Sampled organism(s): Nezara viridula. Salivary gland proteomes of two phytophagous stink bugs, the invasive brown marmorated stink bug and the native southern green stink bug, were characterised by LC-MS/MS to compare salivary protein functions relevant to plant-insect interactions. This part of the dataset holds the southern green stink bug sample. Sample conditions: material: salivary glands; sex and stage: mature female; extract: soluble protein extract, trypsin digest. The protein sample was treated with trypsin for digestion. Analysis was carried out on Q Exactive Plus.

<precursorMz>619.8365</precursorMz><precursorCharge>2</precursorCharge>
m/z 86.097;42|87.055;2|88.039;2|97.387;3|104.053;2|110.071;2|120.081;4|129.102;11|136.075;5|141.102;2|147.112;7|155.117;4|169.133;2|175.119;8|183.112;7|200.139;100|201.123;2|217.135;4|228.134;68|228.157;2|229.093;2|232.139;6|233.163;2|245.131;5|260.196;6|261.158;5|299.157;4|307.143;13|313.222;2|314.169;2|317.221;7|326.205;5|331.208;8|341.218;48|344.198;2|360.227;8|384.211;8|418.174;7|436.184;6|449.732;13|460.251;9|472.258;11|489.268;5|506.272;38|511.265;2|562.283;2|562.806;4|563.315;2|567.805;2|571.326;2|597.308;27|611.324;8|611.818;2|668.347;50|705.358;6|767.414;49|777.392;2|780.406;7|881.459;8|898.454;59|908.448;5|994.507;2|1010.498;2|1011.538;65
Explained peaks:
86.097  imm. L/I
87.055  a1
104.053  imm. M
110.071  imm. H
175.119  y1
200.139  a2
217.135  int(LM-CO)
228.134  b2
232.139  y2
245.131  int(LM)
299.157  y5^2+
313.222  a3
331.208  y3
341.218  b3
344.198  int(LMV)
384.211  y7^2+
449.732  y8^2+
460.251  y4
472.258  b4
506.272  y9^2+
571.326  b5
597.308  y5
611.324  p-NH3^2+
668.347  y6
767.414  y7
898.454  y8
994.507  y9-NH3
1011.538  y9
First choice: NILMVAHEVGR
Posterior probability: 99%
Also possible: none
Molecular formula: C53H91N17O15S | Calculated monoisotopic mass: 1237.6601 Da | Precursor mass error: -1.4 ppm | Bonds covered: 9 of 10 | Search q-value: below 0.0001 | Species: Nezara viridula